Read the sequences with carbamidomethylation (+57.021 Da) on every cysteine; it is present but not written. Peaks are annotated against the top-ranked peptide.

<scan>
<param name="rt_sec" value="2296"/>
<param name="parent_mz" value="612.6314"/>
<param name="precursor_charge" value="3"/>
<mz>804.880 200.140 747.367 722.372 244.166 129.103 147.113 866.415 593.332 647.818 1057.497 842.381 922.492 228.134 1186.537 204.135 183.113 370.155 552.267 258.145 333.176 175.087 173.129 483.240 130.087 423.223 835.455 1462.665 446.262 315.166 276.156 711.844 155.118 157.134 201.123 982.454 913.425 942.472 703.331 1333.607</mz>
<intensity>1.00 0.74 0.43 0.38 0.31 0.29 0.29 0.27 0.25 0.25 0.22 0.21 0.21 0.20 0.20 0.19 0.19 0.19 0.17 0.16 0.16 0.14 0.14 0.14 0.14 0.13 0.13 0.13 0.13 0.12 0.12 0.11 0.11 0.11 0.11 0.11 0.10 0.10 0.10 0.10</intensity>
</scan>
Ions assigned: y1+ +K at 147.113 | y2+ +E at 276.156 | y3+ +F at 423.223 | y4+ +E at 552.267 | y11++ at 647.818 | y12++ +Q at 711.844 | y13++ +A at 747.367 | y14++ +D at 804.880 | b2+ +NL at 228.134 | y1-H2O+ at 129.103 | y1-NH3+ at 130.087 | y2-H2O+ at 258.145 | y12-NH3++ at 703.331 | b9-H2O++ at 483.240 | a2+ at 200.140 | a3+ at 315.166
Interpretation: NLDAQGIRDSVDEFEK - 99%
Formula: C77H122N22O30; Calculated mass: 1834.8697 Da; Precursor mass error: +1.4 ppm; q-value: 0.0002; From protein: Phosphoribosylformylglycinamidine synthase (ANACAC_00434, B0MA60); Location: 1020-1035; Observed mass: 1834.872 Da
Likely also present: MTHISTGGGASLEFLEGK (3+, m/z 612.31): y2+ at 204.135 | y3+ at 333.176 | b3+ at 370.155 | y4+ at 446.262 | y5+ at 593.332 | y6+ at 722.372 | y7+ at 835.455 | b9+ at 842.381 | b10+ at 913.425 | y8+ at 922.492

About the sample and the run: Species listed for the study: Anaerostipes caccae and Pseudoramibacter alactolyticus. Recorded for this sample: material: cells; time: mid-exponential phase. Enzymatic digestion was performed using trypsin. Data were collected with HCD fragmentation on Q Exactive.